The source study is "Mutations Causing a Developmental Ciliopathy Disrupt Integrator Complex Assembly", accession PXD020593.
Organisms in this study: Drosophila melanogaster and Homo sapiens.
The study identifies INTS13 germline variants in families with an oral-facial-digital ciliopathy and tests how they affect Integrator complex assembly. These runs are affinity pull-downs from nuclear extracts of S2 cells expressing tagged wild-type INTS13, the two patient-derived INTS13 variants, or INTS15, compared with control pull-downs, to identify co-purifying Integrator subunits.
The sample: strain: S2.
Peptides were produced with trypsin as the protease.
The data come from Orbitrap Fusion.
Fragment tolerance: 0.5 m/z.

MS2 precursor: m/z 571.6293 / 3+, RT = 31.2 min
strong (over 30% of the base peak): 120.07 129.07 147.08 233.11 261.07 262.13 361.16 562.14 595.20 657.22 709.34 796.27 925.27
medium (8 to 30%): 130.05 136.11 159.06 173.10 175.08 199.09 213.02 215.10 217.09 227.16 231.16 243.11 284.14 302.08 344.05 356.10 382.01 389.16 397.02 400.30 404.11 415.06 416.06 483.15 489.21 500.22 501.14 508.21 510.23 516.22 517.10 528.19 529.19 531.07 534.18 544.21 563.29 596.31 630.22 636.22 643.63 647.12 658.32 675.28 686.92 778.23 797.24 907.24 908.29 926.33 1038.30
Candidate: LFATELLESNSFVDK [0.99]
Calculated monoisotopic mass: 1711.8669 Da; Mass error: -0.5 ppm; Bond coverage: 11 of 14; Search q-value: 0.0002; Protein: FI23914p1 (HIPP1, Q9VPB0); Precursor neutral mass: 1711.866 Da; Order not fixed by the main ion series: L1-F2, A3-E5
Identified fragments: 147.08 (y1), 262.13 (y2), 361.16 (y3), 508.21 (y4), 595.20 (y5), 709.34 (y6), 796.27 (y7), 925.27 (y8), 261.07 (b2), 562.14 (b5), 675.28 (b6), 129.07 (y1-H2O), 243.11 (b2-H2O), 544.21 (b5-H2O), 657.22 (b6-H2O), 233.11 (a2), 534.18 (a5), 120.07 (Imm-F), 563.29 (b5 M+1), 596.31 (y5 M+1), 658.32 (b6-H2O M+1), 797.24 (y7 M+1), 926.33 (y8 M+1)